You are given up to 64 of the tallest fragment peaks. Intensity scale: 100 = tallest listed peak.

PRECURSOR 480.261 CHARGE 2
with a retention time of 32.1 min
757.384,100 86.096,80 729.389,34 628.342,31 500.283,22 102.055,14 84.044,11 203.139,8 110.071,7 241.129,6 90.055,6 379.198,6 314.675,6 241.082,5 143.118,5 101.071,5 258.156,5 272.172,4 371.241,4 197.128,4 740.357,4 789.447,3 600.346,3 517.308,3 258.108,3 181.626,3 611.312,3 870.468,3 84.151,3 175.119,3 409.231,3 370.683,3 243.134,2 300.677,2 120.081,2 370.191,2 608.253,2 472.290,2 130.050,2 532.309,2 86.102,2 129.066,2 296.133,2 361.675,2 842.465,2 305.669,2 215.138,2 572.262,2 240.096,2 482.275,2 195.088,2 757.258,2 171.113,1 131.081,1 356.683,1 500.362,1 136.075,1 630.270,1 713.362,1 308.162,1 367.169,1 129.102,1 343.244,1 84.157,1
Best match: TRLEQEIA
Assignment confidence: 99%
Monoisotopic mass: 958.5084 Da
Matched intensity: 82%
Bonds covered: 6 of 7
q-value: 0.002
Peptide ends: one end was not made by the enzyme
Order not shown by the fragments: T1-R2
Peak annotations:
90.055	y1 +A
203.139	y2 +I
258.156	b2 +TR
371.241	b3 +L
500.283	b4 +E
628.342	b5 +Q
314.675	b5²⁺
757.384	b6 +E
379.198	b6²⁺
870.468	b7 +I
572.262	y5-NH3
241.129	b2-NH3
482.275	b4-H2O
611.312	b5-NH3
305.669	b5-H2O²⁺
740.357	b6-NH3
370.191	b6-H2O²⁺
370.683	b6-NH3²⁺
343.244	a3
472.290	a4
600.346	a5
729.389	a6
215.138	internal LE-CO
240.096	internal EQ-H2O
243.134	internal LE
258.108	internal EQ
84.044	imm. E-H2O
86.096	imm. L/I
101.071	imm. Q
102.055	imm. E

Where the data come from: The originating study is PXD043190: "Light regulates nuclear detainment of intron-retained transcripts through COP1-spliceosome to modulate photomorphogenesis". Species of origin: Arabidopsis thaliana. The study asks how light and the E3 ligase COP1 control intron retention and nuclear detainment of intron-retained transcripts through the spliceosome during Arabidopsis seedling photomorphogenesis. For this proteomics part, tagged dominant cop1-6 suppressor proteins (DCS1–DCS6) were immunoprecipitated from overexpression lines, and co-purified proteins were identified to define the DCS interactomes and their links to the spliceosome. Sample conditions: genotype: DCS1 overexpression (YFP tag); treatment: immunoprecipitation bait DCS1 (YFP tag). Cleavage enzyme: trypsin. Data were collected with HCD fragmentation on Orbitrap Fusion.